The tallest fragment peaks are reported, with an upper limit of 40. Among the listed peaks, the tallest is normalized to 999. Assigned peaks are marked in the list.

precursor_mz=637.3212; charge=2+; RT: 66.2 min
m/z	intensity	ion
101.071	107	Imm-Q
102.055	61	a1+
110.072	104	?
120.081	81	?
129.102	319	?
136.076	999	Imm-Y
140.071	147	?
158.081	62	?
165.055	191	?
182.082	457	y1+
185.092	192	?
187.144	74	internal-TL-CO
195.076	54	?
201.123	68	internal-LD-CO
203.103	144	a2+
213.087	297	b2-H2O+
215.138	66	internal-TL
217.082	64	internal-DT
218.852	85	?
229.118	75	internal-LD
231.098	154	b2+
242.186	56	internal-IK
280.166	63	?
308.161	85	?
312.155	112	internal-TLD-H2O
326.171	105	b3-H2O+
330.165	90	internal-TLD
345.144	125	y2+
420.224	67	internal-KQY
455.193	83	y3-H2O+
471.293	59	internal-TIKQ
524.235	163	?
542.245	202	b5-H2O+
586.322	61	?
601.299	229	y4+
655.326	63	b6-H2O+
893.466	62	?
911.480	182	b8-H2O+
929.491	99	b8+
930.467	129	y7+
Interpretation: ETLDTIKQYY (99%)
Modified residues: none
Cleavages seen: 5 of 9
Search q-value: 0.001
Observed mass: 1272.628 Da

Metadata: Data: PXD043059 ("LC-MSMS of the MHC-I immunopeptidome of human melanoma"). The analysed material came from Homo sapiens. Recorded for this sample: extract: MHC class I immunoprecipitated peptides. These are peptides measured without any protease digest. Data were collected on orbitrap.